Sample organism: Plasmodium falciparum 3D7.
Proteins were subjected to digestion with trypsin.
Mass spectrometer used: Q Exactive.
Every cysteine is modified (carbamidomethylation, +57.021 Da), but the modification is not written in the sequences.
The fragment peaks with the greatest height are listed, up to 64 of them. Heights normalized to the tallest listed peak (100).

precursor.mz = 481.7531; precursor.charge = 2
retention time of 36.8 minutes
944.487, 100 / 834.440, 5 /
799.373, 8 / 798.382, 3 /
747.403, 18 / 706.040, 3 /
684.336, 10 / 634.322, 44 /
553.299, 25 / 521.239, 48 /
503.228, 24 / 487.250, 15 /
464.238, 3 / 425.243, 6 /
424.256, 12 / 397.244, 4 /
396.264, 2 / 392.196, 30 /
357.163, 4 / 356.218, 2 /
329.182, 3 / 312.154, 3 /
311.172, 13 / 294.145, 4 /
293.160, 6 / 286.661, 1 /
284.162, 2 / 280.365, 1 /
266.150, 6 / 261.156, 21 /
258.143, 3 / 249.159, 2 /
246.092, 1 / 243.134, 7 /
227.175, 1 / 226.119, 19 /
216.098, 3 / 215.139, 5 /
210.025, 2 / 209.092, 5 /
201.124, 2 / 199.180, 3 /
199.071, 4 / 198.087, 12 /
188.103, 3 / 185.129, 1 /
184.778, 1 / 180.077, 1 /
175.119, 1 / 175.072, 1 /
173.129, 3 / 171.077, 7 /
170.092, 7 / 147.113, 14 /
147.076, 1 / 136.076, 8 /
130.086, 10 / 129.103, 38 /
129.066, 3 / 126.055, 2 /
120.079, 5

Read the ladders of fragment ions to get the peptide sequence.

Precursor neutral mass is 961.492 Da (m/z 481.7531, charge state 2+).

Reading the y ions from the C-terminus, with water plus a proton (19.018) as the start:
y1 147.113: +128.095 = K
y2 261.156: +114.043 = N
y3 392.196: +131.040 = M
y4 521.239: +129.043 = E
y5 634.322: +113.083 = L/I
y6 747.403: +113.081 = L/I
y7 834.440: +87.037 = S
Delta (MH+ - last y): 128.06 = Q

Stepping through the b ions from the N-terminus, beginning from a proton (1.007):
b2 216.098: +215.091 = a mass that would fit N + T, or Q + S
b3 329.182: +113.084 = L/I

The match is QSLLEMNK (calculated mass 961.490 Da). The ladders do not distinguish L from I.

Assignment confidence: 99%
What each peak is:
y1-H2O: 129.10
y1-NH3: 130.09
y1: 147.11
int(SL-CO): 173.13
a2: 188.10
b2-H2O: 198.09
b2-NH3: 199.07
int(LL-CO): 199.18
int(SL): 201.12
int(LE-CO): 215.14
b2: 216.10
int(LL): 227.18
int(LE): 243.13
int(MN): 246.09
y2: 261.16
b3-H2O: 311.17
b3-NH3: 312.15
b3: 329.18
int(LLE): 356.22
y3: 392.20
b4-H2O: 424.26
b4-NH3: 425.24
y4-H2O: 503.23
y4: 521.24
b5-H2O: 553.30
y5: 634.32
b6-H2O: 684.34
y6: 747.40
b7-H2O: 798.38
b7-NH3: 799.37
y7: 834.44